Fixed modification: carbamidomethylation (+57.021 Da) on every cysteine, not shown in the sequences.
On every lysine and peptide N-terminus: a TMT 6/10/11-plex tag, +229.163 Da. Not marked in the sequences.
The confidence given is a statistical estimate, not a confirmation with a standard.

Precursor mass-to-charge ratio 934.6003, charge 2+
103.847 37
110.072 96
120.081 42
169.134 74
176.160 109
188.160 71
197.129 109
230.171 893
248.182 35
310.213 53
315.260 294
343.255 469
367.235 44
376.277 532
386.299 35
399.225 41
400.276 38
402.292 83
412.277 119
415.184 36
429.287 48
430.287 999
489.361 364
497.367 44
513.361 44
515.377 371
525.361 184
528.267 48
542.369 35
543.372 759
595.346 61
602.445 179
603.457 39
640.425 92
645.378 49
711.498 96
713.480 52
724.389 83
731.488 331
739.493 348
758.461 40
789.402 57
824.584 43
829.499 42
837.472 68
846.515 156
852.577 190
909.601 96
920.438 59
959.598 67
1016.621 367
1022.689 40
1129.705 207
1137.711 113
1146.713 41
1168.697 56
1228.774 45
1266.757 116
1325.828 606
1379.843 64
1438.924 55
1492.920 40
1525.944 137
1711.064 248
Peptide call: ISLPVIGLDEILK, very strong, 99%
Mass error: +3.2 ppm
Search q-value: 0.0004
Source protein: Sarcoplasmic/endoplasmic reticulum calcium ATPase 1 (ATP2A1, O14983)
Residues the ladder does not order: none
What each peak is: b2 (430.287), whole tag (230.171), b3 (543.372), y10 (1325.828), y1 (376.277), b1 (343.255), a3 (515.377), y7 (1016.621), y2 (489.361), b5 (739.493), y4 (731.488), a1 (315.260), y8 (1129.705), b6 (852.577), b3-H2O (525.361), y3 (602.445), y5 (846.515), y12 (1525.944), b2-H2O (412.277), b10 (1266.757), b9 (1137.711), int. PV (197.129), b7 (909.601), a5 (711.498), b4 (640.425), a2 (402.292), int. PV-CO (169.134), y6 (959.598), b11 (1379.843), int. PVIGLD (595.346), y11 (1438.924), int. LPV (310.213), y4-H2O (713.480), y9 (1228.774), int. PVIG (367.235), a6 (824.584), int. IGLD (399.225), b8 (1022.689), b12 (1492.920), int. GLDE (415.184)

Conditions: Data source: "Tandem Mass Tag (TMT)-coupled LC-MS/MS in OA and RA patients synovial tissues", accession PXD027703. The sample under study is from Homo sapiens. Recorded for this sample: run type: fraction series; material: synovial tissue; mixed groups: rheumatoid arthritis pools and osteoarthritis pools; extract: high pH reversed-phase peptide fraction. Peptides were produced with trypsin as the protease. Instrument: Q Exactive, HCD.